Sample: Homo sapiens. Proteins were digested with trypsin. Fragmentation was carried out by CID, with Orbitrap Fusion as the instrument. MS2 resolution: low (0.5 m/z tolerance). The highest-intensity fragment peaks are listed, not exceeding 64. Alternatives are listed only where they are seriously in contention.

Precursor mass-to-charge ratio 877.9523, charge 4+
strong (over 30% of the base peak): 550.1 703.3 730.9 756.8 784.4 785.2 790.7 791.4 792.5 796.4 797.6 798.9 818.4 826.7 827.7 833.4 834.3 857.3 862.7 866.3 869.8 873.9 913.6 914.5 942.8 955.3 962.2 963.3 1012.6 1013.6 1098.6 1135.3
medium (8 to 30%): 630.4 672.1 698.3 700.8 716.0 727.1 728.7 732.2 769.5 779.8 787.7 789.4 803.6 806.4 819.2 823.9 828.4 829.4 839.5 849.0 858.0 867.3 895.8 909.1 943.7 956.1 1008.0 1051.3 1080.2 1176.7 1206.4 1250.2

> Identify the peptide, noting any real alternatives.
- VPVHQHSPSEPFLEKPVPDM(+15.99)TQVSGPNAQLVK	99%

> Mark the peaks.
672.1,b12(2+)
698.3,b6
728.7,b13(2+)
769.5,y7
790.7,b21(3+)
826.7,y8
833.4,b22(3+)
857.3,b15(2+)
909.1,y25(3+)
913.6,y9
914.5,y9 isotope
955.3,b17(2+)
1012.6,y10
1098.6,b10
1206.4,y22(2+)

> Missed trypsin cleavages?
Zero missed sites.

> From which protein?
Chromodomain-helicase-DNA-binding protein 7 (CHD7, Q9P2D1), residues 551 to 582.

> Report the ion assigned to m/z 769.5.
The peak at m/z 769.5 comes from y7, that is, the last 7 residues (PNAQLVK), charge 1+.